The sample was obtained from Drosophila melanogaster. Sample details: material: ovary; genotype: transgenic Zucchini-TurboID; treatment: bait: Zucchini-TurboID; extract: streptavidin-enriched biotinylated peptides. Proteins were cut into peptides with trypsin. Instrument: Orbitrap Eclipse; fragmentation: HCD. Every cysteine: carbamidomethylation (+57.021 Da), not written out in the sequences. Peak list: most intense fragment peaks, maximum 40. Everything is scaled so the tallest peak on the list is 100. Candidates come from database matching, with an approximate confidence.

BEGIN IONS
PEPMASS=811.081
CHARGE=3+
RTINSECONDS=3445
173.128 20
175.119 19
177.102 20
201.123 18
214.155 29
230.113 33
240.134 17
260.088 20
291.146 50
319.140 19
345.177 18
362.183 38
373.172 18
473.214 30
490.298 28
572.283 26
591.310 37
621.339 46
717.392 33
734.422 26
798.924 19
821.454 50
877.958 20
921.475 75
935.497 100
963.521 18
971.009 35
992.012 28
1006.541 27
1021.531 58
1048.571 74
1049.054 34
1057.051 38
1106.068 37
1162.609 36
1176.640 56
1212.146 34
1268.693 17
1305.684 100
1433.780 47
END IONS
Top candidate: GGGFATVSSAYKEQLNSLMTTLR (confidence 99%)
PTMs: none | Explained intensity: 64% | Bond coverage: 15 of 22 | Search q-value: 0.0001
Assignments:
173.128  TV-CO internal
175.119  y1
201.123  TV internal
291.146  a4
319.140  b4
345.177  VSSA internal
473.214  b6-H2O
490.298  y4
572.283  b7-H2O
621.339  y5
717.392  y12^2+
734.422  y6
798.924  y13^2+
821.454  y7
877.958  y15^2+
921.475  y16^2+
935.497  y8
971.009  y17^2+
1021.531  y18^2+
1057.051  y19^2+
1176.640  y10
1305.684  y11
1433.780  y12